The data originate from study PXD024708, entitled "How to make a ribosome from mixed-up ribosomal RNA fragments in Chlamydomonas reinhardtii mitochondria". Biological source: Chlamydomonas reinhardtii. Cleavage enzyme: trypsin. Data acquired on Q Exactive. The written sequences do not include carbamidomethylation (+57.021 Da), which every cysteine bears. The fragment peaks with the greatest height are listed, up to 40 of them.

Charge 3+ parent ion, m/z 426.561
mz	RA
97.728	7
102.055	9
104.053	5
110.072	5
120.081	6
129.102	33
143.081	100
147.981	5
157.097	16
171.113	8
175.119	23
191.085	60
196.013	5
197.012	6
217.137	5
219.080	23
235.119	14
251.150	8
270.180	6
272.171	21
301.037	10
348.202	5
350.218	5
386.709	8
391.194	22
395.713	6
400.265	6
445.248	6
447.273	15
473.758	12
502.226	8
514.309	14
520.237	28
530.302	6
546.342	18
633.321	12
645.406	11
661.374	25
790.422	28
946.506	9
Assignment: SMLGVEFNKPR
Confidence in the match: firm
Also possible: none in contention
Formula: C56H92N16O16S
Explained intensity: 53%
Backbone bonds with an ion: 9 of 10
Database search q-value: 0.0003
Observed mass: 1276.661 Da
Stretches of unproven order: S1-M2
Ions assigned: 102.06 imm(E), 104.05 imm(M), 120.08 imm(F), 129.10 internal GV-CO, 157.10 internal GV, 171.11 internal LG, 175.12 y1, 191.09 a2, 219.08 b2, 270.18 internal LGV, 272.17 y2, 386.71 y6-H2O(2+), 395.71 y6(2+), 400.27 y3, 445.25 y7(2+), 473.76 y8(2+), 514.31 y4, 530.30 y9(2+), 661.37 y5, 790.42 y6, 946.51 y8
Probably mixed in: VPHLVVIETDR (3+, m/z 426.58): 391.19 y3, 447.27 b4, 520.24 y4, 546.34 b5, 633.32 y5, 645.41 b6